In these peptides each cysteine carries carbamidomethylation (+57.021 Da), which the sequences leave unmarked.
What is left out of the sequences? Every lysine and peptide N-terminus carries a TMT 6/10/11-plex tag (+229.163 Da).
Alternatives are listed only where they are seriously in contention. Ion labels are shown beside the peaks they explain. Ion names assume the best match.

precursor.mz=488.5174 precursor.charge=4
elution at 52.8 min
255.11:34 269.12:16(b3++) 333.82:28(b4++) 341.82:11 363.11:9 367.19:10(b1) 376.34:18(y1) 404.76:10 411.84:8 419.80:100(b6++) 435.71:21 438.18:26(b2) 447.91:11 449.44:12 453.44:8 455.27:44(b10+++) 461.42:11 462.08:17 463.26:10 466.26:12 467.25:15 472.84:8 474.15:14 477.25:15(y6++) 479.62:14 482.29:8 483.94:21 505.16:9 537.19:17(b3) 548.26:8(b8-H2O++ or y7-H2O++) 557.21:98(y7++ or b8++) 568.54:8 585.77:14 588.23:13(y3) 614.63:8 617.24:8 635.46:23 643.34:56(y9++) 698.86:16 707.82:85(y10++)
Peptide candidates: {"HAVEGDCDIHVLK": "99%"}
Modifications: only the fixed ones; Precursor error: +0.3 ppm; Explained intensity: 61%; Bond coverage: 8 of 12; Taxon: Bos taurus; Precursor neutral mass: 1950.040 Da; Specificity: one end was not made by the enzyme

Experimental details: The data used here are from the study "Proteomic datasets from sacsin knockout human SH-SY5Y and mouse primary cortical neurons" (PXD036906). The sample was taken from Mus musculus. Protein cleavage by trypsin. Dissociation method: CID. Fragment masses are of low resolution, good to about 0.5 m/z.